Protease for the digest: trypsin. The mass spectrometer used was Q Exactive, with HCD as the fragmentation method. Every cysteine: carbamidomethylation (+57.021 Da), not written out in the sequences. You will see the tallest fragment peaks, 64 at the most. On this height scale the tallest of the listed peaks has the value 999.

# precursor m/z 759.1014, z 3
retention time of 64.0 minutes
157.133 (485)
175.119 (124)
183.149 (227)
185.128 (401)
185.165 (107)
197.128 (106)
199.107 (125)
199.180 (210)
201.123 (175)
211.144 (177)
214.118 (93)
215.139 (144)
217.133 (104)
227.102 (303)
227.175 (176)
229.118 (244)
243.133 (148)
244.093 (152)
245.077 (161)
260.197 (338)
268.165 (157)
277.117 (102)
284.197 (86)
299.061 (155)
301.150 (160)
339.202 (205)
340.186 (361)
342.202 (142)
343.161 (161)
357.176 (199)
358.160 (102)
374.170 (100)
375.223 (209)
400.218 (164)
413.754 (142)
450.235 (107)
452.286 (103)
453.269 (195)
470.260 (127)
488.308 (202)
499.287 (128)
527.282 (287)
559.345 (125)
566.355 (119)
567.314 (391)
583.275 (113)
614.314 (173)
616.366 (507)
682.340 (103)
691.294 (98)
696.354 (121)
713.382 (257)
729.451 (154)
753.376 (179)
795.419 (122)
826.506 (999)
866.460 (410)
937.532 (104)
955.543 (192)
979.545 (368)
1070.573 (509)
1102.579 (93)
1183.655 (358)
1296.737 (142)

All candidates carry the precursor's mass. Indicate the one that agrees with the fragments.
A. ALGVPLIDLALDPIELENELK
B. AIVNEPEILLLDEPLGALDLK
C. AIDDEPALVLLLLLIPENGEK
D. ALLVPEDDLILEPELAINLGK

Answer: B
Matched b and y fragment ions: 2 for A, 18 for B, 1 for C and 1 for D.

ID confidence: 99%
Assignments: 260.197 (y(2)+), 375.223 (y(3)+), 488.308 (y(4)+), 559.345 (y(5)+), 616.366 (y(6)+), 729.451 (y(7)+), 826.506 (y(8)+), 413.754 (y(8)++), 955.543 (y(9)+), 1070.573 (y(10)+), 1183.655 (y(11)+), 1296.737 (y(12)+), 185.128 (b(2)+), 284.197 (b(3)+), 527.282 (b(5)+), 753.376 (b(7)+), 866.460 (b(8)+), 979.545 (b(9)+), 937.532 (y(9)-H2O+), 157.133 (a(2)+), 499.287 (a(5)+), 183.149 (int. PL-CO), 199.107 (int. EP-CO), 199.180 (int. IL-CO), 201.123 (int. LD-CO), 211.144 (int. PL), 214.118 (int. VN), 215.139 (int. EI-CO), 227.102 (int. EP), 227.175 (int. IL), 229.118 (int. LD), 243.133 (int. EI), 244.093 (int. NE), 245.077 (int. DE), 268.165 (int. PLG), 339.202 (int. PLGA), 340.186 (int. PEI), 342.202 (int. LLD), 343.161 (int. VNE), 357.176 (int. GALD), 358.160 (int. LDE), 452.286 (int. PLGAL), 453.269 (int. PEIL), 566.355 (int. PEILL), 567.314 (int. PLGALD)